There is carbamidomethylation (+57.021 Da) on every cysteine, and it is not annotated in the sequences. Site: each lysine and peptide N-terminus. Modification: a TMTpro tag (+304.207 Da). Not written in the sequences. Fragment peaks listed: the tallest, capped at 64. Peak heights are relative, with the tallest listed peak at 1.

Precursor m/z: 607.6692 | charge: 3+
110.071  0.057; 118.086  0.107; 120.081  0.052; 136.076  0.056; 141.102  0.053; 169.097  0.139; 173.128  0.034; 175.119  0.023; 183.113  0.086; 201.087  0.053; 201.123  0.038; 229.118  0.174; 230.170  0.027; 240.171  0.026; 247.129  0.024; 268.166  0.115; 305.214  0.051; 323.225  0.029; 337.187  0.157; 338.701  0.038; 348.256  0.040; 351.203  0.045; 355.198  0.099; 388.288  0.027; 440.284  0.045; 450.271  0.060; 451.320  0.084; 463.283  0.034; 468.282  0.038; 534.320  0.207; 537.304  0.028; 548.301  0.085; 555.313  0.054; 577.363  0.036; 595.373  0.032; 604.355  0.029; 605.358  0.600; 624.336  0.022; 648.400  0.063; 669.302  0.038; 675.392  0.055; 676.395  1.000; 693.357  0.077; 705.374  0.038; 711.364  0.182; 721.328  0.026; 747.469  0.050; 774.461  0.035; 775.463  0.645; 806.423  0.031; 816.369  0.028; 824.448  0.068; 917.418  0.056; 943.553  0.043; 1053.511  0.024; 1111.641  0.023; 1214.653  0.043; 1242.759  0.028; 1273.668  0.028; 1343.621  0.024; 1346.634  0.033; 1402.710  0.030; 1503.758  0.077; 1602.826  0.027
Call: GTAAAVPAVSISSSAEV
Certainty: firm
Elemental formula: C72[13C]7H134N18[15N]2O28; Precursor mass error: +0.3 ppm; Matched intensity: 66%; Bond coverage: 8 of 16; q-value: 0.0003; Species: Rattus norvegicus
Marked peaks:
118.086	y1
141.102	int. PA-CO
169.097	int. PA
173.128	int. SI-CO
183.113	int. SI-H2O
201.087	int. AE
201.123	int. SI
229.118	y2-H2O
247.129	y2
268.166	int. AVP
305.214	intact tag
355.198	int. PAVS
463.283	b2
468.282	int. PAVSI
534.320	b3
555.313	int. PAVSIS
577.363	a4
605.358	b4
648.400	a5
676.395	b5
747.469	a6
775.463	b6
943.553	b8
1111.641	b10-H2O

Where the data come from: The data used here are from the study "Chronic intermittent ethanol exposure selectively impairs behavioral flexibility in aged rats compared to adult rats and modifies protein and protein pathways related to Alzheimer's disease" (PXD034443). Material from Rattus norvegicus was analysed. Conditions of this sample: material: hippocampus; time: aged (70 weeks old at start); tmt mix: ethanol gavage and water gavage rats; fraction: 21. Digestion: trypsin. Spectra from Q Exactive HF.